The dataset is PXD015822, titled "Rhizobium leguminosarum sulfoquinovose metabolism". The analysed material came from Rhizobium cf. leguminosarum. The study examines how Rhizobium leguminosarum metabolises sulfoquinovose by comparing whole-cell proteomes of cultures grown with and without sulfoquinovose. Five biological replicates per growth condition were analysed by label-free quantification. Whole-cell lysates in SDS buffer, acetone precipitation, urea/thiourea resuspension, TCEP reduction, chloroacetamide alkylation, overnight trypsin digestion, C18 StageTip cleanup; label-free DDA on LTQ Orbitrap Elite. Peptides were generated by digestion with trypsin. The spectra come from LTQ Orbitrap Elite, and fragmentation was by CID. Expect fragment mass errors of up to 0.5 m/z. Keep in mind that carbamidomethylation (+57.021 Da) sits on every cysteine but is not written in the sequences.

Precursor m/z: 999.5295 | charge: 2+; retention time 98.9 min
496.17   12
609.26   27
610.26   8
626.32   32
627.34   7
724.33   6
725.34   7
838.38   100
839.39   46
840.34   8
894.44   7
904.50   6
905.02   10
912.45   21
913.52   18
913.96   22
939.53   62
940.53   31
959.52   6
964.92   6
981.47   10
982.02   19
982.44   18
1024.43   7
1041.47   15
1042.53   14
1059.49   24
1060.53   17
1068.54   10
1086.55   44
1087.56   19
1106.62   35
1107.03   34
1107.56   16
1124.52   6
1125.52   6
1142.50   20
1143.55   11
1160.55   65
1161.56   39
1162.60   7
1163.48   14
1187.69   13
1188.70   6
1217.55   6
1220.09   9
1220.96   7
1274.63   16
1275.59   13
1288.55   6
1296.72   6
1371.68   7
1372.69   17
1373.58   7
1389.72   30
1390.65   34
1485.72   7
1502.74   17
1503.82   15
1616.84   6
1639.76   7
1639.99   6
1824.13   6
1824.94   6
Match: GDPILIDSTFTPDPAVIAR
P(correct): 0.50
Other candidates: GDPILIDSTFTPDPAVLAR - 0.50
These differ only by I and L, which have the same mass.
Ions assigned (top candidate):
| m/z | ion |
|---|---|
| 626.32 | y6 |
| 838.38 | y8 |
| 939.53 | y9 |
| 1086.55 | y10 |
| 1187.69 | y11 |
| 1274.63 | y12 |
| 1389.72 | y13 |
| 1502.74 | y14 |
| 913.96 | y17^2+ |
| 496.17 | b5 |
| 609.26 | b6 |
| 912.45 | b9 |
| 1059.49 | b10 |
| 1160.55 | b11 |
| 1372.69 | b13 |
| 1639.76 | b16 |
| 1068.54 | y10-H2O |
| 1371.68 | y13-H2O |
| 1485.72 | y14-NH3 |
| 904.50 | y17-H2O^2+ |
| 894.44 | b9-H2O |
| 1041.47 | b10-H2O |
| 1142.50 | b11-H2O |
| 610.26 | b6 isotope |
| 627.34 | y6 isotope |
| 839.39 | y8 isotope |
| 940.53 | y9 isotope |
| 1060.53 | b10 isotope |
| 1087.56 | y10 isotope |
| 1143.55 | b11-H2O isotope |
| 1161.56 | b11 isotope |
| 1188.70 | y11 isotope |
| 1275.59 | y12 isotope |
| 1373.58 | b13 isotope |
| 1503.82 | y14 isotope |